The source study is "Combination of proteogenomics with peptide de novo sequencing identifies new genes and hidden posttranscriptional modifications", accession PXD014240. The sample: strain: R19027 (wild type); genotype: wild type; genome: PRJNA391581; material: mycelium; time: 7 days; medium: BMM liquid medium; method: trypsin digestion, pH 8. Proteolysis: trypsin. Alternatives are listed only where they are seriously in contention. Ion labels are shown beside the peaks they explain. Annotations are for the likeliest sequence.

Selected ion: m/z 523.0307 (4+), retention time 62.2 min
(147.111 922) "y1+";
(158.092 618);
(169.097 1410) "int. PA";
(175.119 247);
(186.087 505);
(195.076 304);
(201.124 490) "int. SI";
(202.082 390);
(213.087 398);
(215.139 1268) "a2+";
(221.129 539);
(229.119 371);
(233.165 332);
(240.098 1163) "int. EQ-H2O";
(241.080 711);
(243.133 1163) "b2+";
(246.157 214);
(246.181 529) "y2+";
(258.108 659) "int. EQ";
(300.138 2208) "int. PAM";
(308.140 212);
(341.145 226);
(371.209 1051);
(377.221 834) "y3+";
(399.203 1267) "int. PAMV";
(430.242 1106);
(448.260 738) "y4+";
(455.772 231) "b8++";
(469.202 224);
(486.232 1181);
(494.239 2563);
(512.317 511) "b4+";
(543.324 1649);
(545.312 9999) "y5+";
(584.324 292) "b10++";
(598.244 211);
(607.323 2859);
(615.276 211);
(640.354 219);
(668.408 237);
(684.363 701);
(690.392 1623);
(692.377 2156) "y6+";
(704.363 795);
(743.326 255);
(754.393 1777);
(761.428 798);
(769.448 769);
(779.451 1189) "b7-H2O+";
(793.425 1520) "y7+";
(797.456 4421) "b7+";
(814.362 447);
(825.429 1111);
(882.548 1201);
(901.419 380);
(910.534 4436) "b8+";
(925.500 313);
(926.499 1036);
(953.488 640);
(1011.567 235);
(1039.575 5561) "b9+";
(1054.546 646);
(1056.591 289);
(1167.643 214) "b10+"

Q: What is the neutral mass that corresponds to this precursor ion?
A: A neutral mass of 2088.094 Da follows from (m/z − 1.00728) × 4.

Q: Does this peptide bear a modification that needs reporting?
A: No.

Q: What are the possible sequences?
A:
- IELRPTSIEQETFPAMVK - 0.99
Likely interfering peptide: NASNVEQAFLTM(+15.99)AR, 3+, precursor 523.26. Ions: 175.119 is y1+, 186.087 is b2+, 246.157 is y2+, 486.232 is b5+, 494.239 is y4+, 607.323 is y5+, 615.276 is b6+, 743.326 is b7+, 754.393 is y6+, 825.429 is y7+, 953.488 is y8+